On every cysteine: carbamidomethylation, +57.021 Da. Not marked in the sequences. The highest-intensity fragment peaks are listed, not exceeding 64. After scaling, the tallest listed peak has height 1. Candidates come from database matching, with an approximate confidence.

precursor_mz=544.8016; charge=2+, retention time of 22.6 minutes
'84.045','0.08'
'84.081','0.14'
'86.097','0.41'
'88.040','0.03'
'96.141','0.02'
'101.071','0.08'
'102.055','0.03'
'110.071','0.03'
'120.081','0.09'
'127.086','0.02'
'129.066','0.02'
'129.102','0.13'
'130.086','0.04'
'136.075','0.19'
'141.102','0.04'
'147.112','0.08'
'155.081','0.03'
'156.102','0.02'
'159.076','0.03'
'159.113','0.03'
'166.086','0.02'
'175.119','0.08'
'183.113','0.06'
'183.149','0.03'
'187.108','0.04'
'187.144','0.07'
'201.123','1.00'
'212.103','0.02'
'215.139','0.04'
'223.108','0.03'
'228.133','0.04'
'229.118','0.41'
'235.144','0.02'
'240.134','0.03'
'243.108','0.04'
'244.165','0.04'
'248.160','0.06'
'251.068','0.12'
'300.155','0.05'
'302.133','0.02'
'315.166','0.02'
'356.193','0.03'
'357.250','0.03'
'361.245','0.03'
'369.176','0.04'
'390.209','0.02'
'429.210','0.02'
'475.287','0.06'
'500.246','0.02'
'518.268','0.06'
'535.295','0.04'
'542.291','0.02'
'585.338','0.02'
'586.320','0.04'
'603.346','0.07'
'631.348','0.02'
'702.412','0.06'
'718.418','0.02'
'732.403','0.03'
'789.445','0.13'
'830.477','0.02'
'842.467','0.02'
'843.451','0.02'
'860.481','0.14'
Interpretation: DLASVQNLTK (0.99)
Modified residues: none | Elemental formula: C46H81N13O17 | Theoretical neutral mass: 1087.5873 Da | Error: +1.2 ppm | Share of listed intensity explained: 74% | Cleavages seen: 8 of 9 | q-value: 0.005 | Neutral mass: 1087.589 Da
Fragment annotation: 84.045 = imm Q-NH3, 84.081 = imm K-NH3, 86.097 = imm L/I, 88.040 = a1+, 101.071 = imm Q, 129.102 = y1-H2O+, 130.086 = y1-NH3+, 147.112 = y1+, 159.076 = int. AS, 159.113 = int. SV-CO, 187.108 = int. SV, 187.144 = int. LT-CO, 201.123 = a2+, 215.139 = int. LT, 228.133 = int. VQ, 229.118 = b2+, 243.108 = int. QN, 248.160 = y2+, 300.155 = b3+, 315.166 = int. SVQ, 356.193 = int. QNL, 361.245 = y3+, 369.176 = b4-H2O+, 429.210 = int. SVQN, 475.287 = y4+, 585.338 = y5-H2O+, 586.320 = y5-NH3+, 603.346 = y5+, 702.412 = y6+, 789.445 = y7+, 842.467 = y8-H2O+, 843.451 = y8-NH3+, 860.481 = y8+

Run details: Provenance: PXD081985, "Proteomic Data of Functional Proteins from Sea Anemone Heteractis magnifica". Sample conditions: organism: Heteractis magnifica; material: tentacle tissue. The protein sample was treated with trypsin for digestion. Instrument and fragmentation method: Q Exactive, HCD.